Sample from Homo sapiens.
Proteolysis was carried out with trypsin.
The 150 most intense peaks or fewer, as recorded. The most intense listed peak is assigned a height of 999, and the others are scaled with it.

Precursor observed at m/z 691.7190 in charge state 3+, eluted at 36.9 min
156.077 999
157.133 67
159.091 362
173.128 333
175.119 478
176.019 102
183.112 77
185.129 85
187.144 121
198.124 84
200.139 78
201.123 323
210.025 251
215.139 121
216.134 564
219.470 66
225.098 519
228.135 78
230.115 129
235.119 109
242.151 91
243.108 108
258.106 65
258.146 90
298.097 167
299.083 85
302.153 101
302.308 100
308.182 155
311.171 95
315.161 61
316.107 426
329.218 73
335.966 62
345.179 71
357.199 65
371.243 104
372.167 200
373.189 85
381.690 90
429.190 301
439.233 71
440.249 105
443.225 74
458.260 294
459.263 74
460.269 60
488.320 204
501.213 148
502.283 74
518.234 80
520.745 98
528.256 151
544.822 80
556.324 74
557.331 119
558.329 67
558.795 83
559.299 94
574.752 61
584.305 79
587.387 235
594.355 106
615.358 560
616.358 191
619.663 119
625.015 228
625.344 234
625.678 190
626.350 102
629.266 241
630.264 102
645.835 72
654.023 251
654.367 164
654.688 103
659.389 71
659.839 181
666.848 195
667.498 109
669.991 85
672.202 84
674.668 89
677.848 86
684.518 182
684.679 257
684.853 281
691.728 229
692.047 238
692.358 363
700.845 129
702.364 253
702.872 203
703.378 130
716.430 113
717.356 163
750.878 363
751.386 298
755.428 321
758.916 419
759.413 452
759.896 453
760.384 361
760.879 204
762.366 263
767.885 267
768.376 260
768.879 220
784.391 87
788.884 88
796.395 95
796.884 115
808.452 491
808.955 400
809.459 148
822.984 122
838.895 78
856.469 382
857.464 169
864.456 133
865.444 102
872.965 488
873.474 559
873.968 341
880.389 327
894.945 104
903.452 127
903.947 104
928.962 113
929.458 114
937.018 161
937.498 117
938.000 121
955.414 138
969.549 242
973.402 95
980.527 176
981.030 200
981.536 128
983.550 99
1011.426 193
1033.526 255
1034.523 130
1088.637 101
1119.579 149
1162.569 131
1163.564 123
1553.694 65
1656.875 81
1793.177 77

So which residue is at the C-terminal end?
The residue is histidine (H).

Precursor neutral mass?
Mass (neutral) 2072.135 Da, computed as (m/z − 1.00728) × 3.

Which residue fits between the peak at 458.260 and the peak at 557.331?
Gap 99.071: valine (V), residue mass 99.068.

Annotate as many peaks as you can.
[(156.077, "y1"), (173.128, "a2"), (183.112, "b2-H2O"), (201.123, "b2"), (242.151, "internal LAG"), (298.097, "y2-H2O"), (316.107, "y2"), (329.218, "b3"), (345.179, "internal SKE"), (373.189, "internal VLC(cam)"), (381.690, "y6++"), (429.190, "y3"), (440.249, "b4-H2O"), (458.260, "b4"), (459.263, "b4 13C"), (528.256, "y4"), (557.331, "b5"), (558.329, "b5 13C"), (625.015, "y16+++"), (625.344, "y16+++ 13C"), (625.678, "y16+++ 13C2"), (654.023, "y17+++"), (666.848, "y11++"), (702.364, "y12++"), (702.872, "y12++ 13C"), (703.378, "y12++ 13C2"), (758.916, "y13++"), (759.413, "y13++ 13C"), (762.366, "y6"), (808.452, "y14++"), (808.955, "y14++ 13C"), (809.459, "y14++ 13C2"), (822.984, "b15++"), (864.456, "y15-NH3++"), (872.965, "y15++"), (873.474, "y15++ 13C"), (873.968, "y15++ 13C2"), (937.018, "y16++"), (980.527, "y17++"), (981.030, "y17++ 13C"), (981.536, "y17++ 13C2"), (1119.579, "y9")]

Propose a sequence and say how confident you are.
ISKEVLAGRPLFPHVLC(cam)H
Probability correct: 0.99